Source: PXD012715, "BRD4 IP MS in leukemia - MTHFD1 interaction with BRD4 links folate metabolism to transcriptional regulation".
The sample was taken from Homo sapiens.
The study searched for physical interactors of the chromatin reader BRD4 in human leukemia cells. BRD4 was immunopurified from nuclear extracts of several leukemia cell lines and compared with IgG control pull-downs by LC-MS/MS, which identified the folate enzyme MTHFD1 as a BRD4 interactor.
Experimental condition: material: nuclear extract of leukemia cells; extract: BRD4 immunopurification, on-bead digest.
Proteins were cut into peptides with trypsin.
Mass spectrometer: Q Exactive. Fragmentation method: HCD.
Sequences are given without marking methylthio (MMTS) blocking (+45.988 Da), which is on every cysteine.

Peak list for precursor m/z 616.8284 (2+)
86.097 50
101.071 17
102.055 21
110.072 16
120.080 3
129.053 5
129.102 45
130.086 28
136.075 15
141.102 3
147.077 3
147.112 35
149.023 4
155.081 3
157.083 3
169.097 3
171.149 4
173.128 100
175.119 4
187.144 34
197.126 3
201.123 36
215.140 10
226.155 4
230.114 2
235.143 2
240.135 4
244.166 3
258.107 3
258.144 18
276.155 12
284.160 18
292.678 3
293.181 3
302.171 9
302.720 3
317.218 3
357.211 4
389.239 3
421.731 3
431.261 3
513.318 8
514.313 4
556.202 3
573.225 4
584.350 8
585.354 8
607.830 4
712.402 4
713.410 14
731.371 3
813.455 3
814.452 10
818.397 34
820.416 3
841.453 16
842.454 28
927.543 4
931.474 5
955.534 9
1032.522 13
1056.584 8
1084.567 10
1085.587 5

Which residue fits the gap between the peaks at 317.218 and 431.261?
The residue matching the gap of 114.043 is asparagine (N), residue mass 114.043.

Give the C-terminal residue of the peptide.
Lysine [K].

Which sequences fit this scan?
TVTISDNANAVK [firm]

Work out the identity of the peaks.
86.097	L/I immonium
129.102	y1-H2O
130.086	y1-NH3
147.112	y1
173.128	a2
187.144	internal-TI-CO
197.126	internal-TI-H2O
201.123	b2
215.140	internal-TI
284.160	b3-H2O
302.171	b3
317.218	y3
431.261	y4
607.830	precursor-H2O 2+
818.397	y8
931.474	y9
1032.522	y10